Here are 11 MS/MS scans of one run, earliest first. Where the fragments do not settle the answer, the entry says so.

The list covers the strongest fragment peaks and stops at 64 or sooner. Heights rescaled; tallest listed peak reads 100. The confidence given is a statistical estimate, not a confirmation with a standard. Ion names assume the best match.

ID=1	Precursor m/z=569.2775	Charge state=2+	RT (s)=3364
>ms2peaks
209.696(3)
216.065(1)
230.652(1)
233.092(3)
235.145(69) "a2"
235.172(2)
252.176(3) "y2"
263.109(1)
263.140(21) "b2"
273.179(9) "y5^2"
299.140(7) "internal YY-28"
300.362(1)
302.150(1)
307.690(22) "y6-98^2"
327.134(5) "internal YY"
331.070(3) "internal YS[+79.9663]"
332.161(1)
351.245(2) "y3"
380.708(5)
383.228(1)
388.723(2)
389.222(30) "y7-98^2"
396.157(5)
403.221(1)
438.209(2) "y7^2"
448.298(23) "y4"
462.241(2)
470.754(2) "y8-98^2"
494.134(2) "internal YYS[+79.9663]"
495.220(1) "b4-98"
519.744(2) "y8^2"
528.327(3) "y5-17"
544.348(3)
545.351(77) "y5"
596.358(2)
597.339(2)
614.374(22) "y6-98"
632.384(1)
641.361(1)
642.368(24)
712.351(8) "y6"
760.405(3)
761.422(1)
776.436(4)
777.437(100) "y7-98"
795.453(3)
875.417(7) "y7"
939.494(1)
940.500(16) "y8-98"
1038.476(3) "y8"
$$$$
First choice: VYYS[+79.9663]PPVAR[+6.0201] [0.99]
Calculated monoisotopic mass: 1136.5363 Da
Mass error: +3.7 ppm
Intensity explained: 85%
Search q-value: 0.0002

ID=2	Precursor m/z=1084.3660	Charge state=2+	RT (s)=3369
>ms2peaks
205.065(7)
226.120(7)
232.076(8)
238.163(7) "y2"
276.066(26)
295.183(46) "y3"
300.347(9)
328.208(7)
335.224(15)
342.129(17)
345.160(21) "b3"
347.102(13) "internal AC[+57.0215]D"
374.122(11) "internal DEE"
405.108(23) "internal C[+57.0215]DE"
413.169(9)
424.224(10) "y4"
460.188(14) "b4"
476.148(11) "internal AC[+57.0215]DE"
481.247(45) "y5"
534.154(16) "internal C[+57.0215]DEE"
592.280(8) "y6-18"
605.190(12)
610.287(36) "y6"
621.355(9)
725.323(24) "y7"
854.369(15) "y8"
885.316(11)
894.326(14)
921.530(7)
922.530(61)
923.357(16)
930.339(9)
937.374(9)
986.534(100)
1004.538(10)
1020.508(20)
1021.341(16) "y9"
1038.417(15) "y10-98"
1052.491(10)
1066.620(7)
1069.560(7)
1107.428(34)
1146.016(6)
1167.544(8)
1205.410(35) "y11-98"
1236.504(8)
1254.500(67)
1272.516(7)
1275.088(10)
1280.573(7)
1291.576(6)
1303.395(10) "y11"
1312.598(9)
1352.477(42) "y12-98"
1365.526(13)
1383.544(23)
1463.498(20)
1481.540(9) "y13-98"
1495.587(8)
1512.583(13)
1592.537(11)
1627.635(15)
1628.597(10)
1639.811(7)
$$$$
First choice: IAC[+57.0215]DEEFS[+79.9663]DS[+79.9663]EDEGEGGR[+6.0201] [0.99]
Calculated monoisotopic mass: 2166.7069 Da
Mass error: +4.8 ppm
Intensity explained: 38%
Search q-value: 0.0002

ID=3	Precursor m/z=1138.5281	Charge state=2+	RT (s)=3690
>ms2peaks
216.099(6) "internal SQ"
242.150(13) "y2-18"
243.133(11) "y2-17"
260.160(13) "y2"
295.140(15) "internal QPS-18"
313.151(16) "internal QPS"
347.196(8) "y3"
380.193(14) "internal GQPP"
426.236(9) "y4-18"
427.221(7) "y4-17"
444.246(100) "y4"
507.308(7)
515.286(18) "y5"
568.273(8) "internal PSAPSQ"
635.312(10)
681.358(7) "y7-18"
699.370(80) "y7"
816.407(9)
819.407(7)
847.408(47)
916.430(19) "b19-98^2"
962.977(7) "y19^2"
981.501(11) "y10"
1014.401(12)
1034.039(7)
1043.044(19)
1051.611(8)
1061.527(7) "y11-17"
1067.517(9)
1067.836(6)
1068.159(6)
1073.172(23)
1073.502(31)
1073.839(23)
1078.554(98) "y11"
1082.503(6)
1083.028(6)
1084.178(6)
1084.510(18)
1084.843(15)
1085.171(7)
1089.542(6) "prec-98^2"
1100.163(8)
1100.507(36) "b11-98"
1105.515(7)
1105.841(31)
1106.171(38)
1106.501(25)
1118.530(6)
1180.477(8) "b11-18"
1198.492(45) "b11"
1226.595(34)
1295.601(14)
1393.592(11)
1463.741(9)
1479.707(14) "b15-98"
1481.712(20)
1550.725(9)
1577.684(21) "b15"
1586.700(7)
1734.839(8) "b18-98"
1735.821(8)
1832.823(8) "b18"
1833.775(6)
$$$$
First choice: S[+79.9663]PSPPTQHTGQPPGQPSAPSQL [0.60] or SPS[+79.9663]PPTQHTGQPPGQPSAPSQL [0.25]
The fragments leave the site open.

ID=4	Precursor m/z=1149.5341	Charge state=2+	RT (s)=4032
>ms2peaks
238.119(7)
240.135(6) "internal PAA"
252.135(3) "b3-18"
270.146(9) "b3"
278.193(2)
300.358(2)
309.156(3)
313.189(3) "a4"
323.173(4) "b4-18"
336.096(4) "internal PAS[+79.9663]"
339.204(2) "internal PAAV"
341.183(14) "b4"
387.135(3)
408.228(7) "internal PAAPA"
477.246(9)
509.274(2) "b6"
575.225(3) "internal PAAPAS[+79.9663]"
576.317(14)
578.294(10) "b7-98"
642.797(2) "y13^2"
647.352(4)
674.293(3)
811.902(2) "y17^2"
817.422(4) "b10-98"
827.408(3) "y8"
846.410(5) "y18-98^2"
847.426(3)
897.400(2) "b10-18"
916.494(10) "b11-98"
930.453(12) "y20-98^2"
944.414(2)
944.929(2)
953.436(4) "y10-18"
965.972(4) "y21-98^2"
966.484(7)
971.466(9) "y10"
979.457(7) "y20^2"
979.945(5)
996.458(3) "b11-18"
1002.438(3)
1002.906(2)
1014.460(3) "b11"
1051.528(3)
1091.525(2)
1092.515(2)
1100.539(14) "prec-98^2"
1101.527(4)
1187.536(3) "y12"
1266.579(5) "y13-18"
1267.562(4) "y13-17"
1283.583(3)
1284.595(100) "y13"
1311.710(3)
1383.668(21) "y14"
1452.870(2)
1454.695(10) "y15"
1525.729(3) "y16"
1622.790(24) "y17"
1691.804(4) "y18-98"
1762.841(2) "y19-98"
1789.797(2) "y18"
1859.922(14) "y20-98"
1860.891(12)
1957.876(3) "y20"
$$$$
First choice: TPAAPAS[+79.9663]PAAVPSEGSGGSTTGWR[+6.0201] [0.99]
Calculated monoisotopic mass: 2297.0421 Da
Mass error: +5.0 ppm
Intensity explained: 77%
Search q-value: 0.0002

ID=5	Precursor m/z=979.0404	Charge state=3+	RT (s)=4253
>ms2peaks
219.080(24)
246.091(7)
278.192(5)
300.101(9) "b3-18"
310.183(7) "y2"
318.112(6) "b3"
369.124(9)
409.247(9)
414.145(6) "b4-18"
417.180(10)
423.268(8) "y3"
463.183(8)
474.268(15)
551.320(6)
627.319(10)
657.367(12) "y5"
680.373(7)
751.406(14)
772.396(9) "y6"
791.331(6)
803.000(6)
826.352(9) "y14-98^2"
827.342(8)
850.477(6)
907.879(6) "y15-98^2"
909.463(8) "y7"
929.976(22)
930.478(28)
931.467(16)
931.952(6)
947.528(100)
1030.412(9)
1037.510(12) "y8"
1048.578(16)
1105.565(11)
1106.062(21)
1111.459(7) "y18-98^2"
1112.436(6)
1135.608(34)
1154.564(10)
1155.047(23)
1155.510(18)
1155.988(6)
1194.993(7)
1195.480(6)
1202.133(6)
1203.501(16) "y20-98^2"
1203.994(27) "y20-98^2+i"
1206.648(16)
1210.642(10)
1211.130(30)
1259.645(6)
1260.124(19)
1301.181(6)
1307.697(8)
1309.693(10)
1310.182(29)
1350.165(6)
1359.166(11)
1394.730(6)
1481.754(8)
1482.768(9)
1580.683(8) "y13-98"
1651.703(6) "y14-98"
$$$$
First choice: EGMNPSYDEYADS[+79.9663]DEDQHDAYLER[+6.0201] [0.99]
Calculated monoisotopic mass: 2934.0907 Da
Mass error: +3.0 ppm
Intensity explained: 19%
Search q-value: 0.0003

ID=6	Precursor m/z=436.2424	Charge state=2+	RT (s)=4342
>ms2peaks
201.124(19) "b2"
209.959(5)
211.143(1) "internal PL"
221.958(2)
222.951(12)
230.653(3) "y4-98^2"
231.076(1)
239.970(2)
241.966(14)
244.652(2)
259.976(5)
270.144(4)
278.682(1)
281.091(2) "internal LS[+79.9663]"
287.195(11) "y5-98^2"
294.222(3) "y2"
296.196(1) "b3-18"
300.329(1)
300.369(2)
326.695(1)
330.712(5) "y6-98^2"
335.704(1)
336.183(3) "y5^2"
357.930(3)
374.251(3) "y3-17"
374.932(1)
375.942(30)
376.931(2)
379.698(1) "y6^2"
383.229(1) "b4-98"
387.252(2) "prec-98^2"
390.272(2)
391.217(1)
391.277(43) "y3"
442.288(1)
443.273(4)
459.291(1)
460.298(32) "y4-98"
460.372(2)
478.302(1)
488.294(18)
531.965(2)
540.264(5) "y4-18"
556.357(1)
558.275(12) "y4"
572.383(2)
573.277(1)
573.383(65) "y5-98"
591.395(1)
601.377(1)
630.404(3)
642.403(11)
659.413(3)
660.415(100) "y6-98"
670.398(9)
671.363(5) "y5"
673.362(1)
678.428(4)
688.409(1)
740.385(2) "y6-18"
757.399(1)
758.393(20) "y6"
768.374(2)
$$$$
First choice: LSLS[+79.9663]PLR[+6.0201] [0.99]
Calculated monoisotopic mass: 870.4671 Da
Mass error: +3.6 ppm
Intensity explained: 68%
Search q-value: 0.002

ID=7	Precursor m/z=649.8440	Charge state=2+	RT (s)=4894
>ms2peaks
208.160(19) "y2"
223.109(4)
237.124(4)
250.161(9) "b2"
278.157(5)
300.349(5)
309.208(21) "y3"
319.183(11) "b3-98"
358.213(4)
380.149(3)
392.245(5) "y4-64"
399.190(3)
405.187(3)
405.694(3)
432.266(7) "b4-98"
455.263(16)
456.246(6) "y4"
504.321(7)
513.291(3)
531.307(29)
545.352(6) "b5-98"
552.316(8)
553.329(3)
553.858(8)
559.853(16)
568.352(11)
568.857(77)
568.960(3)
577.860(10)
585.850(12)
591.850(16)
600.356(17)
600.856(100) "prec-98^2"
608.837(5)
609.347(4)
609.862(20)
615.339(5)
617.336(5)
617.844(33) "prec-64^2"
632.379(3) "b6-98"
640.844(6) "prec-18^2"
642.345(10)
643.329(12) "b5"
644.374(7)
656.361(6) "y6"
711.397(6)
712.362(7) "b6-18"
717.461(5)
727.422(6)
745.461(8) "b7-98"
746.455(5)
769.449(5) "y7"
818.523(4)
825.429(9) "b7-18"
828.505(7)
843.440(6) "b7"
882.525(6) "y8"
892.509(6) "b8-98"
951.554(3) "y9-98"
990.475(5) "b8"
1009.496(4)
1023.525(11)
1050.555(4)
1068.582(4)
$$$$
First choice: R[+6.0201]SS[+79.9663]LLSLM[+15.9949]TGK[+4.0251] [0.90] or R[+6.0201]S[+79.9663]SLLSLM[+15.9949]TGK[+4.0251] [0.05]
The fragments leave the site open.
Calculated monoisotopic mass: 1297.6710 Da
Mass error: +1.9 ppm
Intensity explained: 44%
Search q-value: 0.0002

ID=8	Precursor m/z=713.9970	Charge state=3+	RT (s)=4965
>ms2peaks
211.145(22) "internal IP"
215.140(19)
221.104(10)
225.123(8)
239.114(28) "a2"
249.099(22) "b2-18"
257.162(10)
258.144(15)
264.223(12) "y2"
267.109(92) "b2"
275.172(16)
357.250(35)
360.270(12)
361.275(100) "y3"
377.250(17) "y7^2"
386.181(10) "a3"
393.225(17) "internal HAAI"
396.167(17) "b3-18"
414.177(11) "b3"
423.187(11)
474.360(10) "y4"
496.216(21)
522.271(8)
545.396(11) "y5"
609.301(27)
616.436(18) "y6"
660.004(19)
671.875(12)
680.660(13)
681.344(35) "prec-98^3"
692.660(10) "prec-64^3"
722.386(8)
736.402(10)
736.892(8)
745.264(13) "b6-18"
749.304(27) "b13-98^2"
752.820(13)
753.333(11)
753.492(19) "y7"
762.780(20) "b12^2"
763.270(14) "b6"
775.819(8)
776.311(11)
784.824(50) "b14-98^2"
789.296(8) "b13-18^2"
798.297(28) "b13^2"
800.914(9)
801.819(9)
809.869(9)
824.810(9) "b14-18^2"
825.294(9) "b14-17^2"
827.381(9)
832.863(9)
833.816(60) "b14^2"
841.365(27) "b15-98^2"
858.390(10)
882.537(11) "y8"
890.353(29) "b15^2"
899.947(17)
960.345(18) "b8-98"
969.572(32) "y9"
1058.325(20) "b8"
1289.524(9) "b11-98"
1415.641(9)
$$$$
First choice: HEFM[+15.9949]SDT[+79.9663]NLSEHAAIPLK[+4.0251] [0.85] or HEFM[+15.9949]S[+79.9663]DTNLSEHAAIPLK[+4.0251] [0.15]
The fragments leave the site open.
Calculated monoisotopic mass: 2138.9646 Da
Mass error: +2.1 ppm
Intensity explained: 68%
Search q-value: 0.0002

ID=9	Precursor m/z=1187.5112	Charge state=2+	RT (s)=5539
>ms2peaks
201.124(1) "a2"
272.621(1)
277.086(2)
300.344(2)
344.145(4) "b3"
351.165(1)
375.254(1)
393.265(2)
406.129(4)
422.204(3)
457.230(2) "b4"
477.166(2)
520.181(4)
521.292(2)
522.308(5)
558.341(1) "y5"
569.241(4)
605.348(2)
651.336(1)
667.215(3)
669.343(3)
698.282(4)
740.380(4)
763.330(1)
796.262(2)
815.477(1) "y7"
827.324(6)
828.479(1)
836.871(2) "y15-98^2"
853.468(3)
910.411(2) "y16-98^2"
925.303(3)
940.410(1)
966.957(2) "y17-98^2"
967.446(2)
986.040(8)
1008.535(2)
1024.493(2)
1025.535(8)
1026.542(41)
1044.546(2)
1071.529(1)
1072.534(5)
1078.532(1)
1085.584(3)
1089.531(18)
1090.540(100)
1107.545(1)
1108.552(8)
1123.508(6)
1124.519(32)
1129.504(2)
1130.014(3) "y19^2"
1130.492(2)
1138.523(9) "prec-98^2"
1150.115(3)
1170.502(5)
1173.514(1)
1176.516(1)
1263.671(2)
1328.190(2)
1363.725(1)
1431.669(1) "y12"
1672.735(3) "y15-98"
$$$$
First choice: DIDLFGS[+79.9663]DNEEEDKEAAQLR [0.90]
Calculated monoisotopic mass: 2373.0009 Da
Mass error: +2.9 ppm
Intensity explained: 9%
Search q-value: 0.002

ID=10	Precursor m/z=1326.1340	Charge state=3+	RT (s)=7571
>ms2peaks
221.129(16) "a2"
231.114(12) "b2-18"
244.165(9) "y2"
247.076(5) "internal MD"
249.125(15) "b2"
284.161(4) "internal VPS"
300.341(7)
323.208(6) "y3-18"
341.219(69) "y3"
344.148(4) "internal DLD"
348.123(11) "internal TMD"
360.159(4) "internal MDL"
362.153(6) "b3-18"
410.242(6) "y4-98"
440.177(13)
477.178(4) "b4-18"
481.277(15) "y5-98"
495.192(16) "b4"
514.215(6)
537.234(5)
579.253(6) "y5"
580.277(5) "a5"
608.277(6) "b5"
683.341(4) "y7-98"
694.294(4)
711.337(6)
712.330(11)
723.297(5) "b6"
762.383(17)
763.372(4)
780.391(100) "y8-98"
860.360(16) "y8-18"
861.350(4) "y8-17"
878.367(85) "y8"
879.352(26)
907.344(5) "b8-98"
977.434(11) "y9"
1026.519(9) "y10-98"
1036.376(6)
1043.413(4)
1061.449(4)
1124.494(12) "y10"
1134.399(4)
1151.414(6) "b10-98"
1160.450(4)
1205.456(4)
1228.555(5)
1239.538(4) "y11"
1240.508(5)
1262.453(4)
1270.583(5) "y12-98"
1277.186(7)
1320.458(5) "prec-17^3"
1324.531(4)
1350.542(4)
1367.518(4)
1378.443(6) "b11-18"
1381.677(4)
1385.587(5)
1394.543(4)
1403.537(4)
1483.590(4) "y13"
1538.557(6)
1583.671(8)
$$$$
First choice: FTMDLDS[+79.9663]DEDFS[+79.9663]DFDEKT[+79.9663]DDEDFVPSDAS[+79.9663]PPK [0.70]

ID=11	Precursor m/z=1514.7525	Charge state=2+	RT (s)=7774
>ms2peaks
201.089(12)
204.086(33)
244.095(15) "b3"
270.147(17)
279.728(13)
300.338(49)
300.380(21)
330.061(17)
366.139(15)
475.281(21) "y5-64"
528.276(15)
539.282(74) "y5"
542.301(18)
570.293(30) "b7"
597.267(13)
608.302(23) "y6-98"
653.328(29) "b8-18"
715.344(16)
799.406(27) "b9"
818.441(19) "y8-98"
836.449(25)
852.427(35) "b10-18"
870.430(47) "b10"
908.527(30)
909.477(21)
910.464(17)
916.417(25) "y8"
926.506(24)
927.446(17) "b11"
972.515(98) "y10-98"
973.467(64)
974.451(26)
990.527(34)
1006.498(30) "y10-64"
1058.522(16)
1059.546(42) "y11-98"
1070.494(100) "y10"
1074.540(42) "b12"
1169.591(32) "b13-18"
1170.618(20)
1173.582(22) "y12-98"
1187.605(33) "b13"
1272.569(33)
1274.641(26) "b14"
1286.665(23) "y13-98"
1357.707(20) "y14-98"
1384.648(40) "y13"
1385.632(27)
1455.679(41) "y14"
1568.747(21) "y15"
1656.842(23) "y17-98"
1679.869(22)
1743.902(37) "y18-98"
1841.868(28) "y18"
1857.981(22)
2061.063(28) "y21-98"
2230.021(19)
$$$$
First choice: DAGVGGLTQAGFLSGELALNSPGPLS[+79.9663]PSGM[+15.9949]K[+4.0251] [0.90]
Calculated monoisotopic mass: 3027.4562 Da
Mass error: +11.3 ppm
Intensity explained: 62%
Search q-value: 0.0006

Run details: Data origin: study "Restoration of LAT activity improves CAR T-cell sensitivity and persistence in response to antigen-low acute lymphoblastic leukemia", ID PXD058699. The biological material was derived from Homo sapiens. The sample: strain: Jurkat (CD22BBz CAR clone) co-incubated with NALM6; material: cells; time: 15 min co-incubation; extract: phosphopeptides (TiO2 and Fe-NTA enrichment); fraction: high pH fraction 11. Digestion protease: trypsin. Instrument: Q Exactive HF-X; fragmentation: HCD.